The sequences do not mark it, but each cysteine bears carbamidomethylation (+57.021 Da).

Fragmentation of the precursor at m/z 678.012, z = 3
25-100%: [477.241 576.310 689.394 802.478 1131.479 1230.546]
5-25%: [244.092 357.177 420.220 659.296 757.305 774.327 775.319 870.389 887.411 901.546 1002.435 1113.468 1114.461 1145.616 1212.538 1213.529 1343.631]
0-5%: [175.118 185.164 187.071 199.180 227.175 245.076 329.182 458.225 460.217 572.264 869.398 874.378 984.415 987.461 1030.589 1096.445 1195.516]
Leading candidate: DAGLTNSDIDEVILVGGSTR [99%]
Formula: C84H142N24O34
Share of listed intensity explained: 95%
Backbone bonds with an ion: 16 of 19
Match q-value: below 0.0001
Neutral mass: 2031.014 Da
Residues whose order the peaks leave open: D1-A2, G17-T19
Fragment ions: y5 = 477.241; y6 = 576.310; y7 = 689.394; y8 = 802.478; b11 = 1131.479; b12 = 1230.546; y4 = 420.220; b12-NH3 = 1213.529; b10 = 1002.435; b11-NH3 = 1114.461; b3 = 244.092; b9 = 887.411; b11-H2O = 1113.468; y11 = 1145.616; b12-H2O = 1212.538; y9 = 901.546; b9-NH3 = 870.389; b8 = 774.327; b8-NH3 = 757.305; b13 = 1343.631; b7 = 659.296; b4 = 357.177; b5 = 458.225; y5-NH3 = 460.217; a4 = 329.182; b2 = 187.071; b9-H2O = 869.398; internal DE = 245.076; y1 = 175.118; y10 = 1030.589; b6 = 572.264; internal IL = 227.175; internal IL-CO = 199.180

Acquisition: The biological source of the sample is Staphylococcus aureus. The protein sample was treated with trypsin for digestion. Measurements were performed with Orbitrap Fusion Lumos as the instrument.